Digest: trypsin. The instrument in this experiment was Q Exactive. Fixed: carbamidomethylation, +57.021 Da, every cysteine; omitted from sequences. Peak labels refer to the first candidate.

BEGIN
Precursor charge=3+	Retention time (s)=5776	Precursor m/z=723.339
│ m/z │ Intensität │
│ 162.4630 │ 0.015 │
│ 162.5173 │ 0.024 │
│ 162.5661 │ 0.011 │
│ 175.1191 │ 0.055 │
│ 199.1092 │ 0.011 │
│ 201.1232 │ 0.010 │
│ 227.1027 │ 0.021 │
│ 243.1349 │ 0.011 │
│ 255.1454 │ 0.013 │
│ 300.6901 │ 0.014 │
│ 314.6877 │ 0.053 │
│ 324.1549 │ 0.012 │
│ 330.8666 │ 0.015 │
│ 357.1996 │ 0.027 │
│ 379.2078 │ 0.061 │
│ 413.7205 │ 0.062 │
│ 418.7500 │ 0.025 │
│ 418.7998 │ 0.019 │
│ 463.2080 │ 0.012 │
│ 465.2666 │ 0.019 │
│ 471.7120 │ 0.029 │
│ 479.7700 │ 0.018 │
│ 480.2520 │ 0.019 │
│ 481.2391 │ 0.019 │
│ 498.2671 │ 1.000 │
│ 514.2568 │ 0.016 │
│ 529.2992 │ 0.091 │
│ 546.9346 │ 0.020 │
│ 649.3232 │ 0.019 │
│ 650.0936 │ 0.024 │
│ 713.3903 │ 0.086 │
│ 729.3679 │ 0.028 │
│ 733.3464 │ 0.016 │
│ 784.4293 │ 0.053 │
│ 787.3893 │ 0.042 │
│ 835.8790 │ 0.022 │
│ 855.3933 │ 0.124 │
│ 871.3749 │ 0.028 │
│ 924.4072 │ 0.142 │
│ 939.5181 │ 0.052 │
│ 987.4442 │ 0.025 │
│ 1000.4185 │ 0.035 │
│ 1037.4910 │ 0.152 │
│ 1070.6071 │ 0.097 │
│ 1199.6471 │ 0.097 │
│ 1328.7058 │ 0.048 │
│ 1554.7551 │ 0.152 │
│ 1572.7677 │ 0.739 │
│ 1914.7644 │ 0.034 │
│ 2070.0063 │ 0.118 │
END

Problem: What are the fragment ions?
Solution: 175.1191 y1 +R | 498.2671 y4 +PPE | 871.3749 y7 +EED | 1000.4185 y8 +E | 855.3933 b6 | 471.7120 b7++ +S | 649.3232 b10++ +LLE | 835.8790 b13++ +EED | 480.2520 y4-H2O | 481.2391 y4-NH3 | 529.2992 b4-H3PO4 | 314.6877 b5-H3PO4++ | 379.2078 b6-H3PO4++ | 924.4072 b7-H2O | 463.2080 b7-NH3++ | 1037.4910 b8-H2O | 1070.6071 b9-H3PO4 | 1199.6471 b10-H3PO4 | 1328.7058 b11-H3PO4 | 729.3679 b12-H3PO4++ | 1572.7677 b13-H3PO4 | 199.1092 int(PE-CO) | 201.1232 int(SL) | 227.1027 int(PE) | 243.1349 int(LE) | 324.1549 int(PPE)

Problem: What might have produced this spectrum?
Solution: RRFS[+79.9663]VESLLEEEDPPER - confident

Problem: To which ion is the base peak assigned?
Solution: Assignment for m/z 498.2671: y4, i.e. the last 4 residues (PPER), charge 1+.

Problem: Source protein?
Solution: Osteoclast-stimulating factor 1 (LOC113044175, A0A6P6JIX8, Carassius auratus), residues 988 to 1004; number of other genes with the same peptide: 1.

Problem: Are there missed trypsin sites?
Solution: 2 missed, following R1 and R2.

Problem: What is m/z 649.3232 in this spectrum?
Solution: m/z 649.3232 is labelled b10++, which refers to the first 10 residues (RRFSVESLLE), charge 2+.